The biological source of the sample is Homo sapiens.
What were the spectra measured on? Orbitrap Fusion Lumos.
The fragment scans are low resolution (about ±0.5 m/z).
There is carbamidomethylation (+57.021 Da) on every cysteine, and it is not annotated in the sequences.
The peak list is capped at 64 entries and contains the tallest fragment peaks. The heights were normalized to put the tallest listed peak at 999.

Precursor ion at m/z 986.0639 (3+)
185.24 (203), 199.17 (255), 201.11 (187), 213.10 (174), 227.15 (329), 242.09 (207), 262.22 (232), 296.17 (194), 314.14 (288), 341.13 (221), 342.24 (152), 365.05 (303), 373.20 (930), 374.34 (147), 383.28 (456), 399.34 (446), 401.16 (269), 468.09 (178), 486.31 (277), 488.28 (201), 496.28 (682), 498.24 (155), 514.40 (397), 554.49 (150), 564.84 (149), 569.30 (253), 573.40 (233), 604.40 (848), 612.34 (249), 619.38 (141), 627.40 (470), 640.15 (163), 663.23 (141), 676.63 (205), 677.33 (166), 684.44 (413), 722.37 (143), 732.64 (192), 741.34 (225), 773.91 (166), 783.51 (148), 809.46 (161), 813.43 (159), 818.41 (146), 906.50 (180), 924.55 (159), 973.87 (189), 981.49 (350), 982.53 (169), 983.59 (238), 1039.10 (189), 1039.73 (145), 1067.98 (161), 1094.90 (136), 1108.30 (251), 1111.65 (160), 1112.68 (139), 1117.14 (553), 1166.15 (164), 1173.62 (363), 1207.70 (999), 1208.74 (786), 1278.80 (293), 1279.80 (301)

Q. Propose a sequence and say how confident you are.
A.
* QIT[+79.9663]QEEDDS[+79.9663]DEEVAPENFFSLPEK: almost certain

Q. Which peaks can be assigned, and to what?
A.
mz,ion
373.20,y3 +PEK
486.31,y4 +L
573.40,y5 +S
981.49,y8 +NFF
1207.70,y10 +PE
604.40,y10 2+
1278.80,y11 +A
818.41,y14 2+ +EEV
242.09,b2 +QI
663.23,b5-NH3
741.34,b12-H3PO4 2+
809.46,b6 or y14-H2O 2+
374.34,y3 iso1
982.53,y8 iso1
1208.74,y10 iso1

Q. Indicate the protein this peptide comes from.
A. Proline-rich protein PRCC (PRCC, Q92733), residues 259 to 282.

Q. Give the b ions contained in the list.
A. b2.